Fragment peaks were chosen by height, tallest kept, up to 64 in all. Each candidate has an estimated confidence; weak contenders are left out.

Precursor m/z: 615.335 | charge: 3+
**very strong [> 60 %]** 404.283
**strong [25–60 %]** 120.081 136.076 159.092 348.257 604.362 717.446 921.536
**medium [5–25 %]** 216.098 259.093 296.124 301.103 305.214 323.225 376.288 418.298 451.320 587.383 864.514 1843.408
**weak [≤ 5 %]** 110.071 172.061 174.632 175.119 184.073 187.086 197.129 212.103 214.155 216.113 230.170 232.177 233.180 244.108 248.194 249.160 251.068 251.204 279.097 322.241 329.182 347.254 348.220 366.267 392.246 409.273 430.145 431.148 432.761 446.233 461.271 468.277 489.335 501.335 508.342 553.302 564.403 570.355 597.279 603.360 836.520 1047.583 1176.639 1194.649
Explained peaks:
y2+ +YN: 296.124
b1+ +[TMTpro]-L: 418.298
b2+ +A: 489.335
b3+ +D: 604.362
b4+ +L: 717.446
b5+ +F: 864.514
b6+ +G: 921.536
b8+ +WS: 1194.649
y2-NH3+: 279.097
b8-H2O+: 1176.639
a5+: 836.520
internal SQL: 329.182
immonium F: 120.081
immonium Y: 136.076
immonium W: 159.092
whole tag: 305.214
Candidate: [TMTpro]-LADLFGWSQLIYN 0.99
Modified residues: a TMTpro tag on the N-terminus; Calculated mass: 1842.9841 Da; Cleavages seen: 8 of 12; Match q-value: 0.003; Protein: Alpha-adducin (Add1, Q63028); Protein's organism: Rattus norvegicus; Measured neutral mass: 1842.983 Da; Specificity: one end was not made by the enzyme; Order not fixed by the main ion series: W7-S8, Q9-I11, Y12-N13

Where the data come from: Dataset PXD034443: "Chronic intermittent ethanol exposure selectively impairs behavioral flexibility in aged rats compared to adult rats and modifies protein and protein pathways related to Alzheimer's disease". organism=Rattus norvegicus. Sample details: material: hippocampus; time: aged (70 weeks old at start); tmt mix: ethanol gavage and water gavage rats; fraction: 24. Peptides were produced with trypsin as the protease. For these measurements the instrument was Q Exactive HF.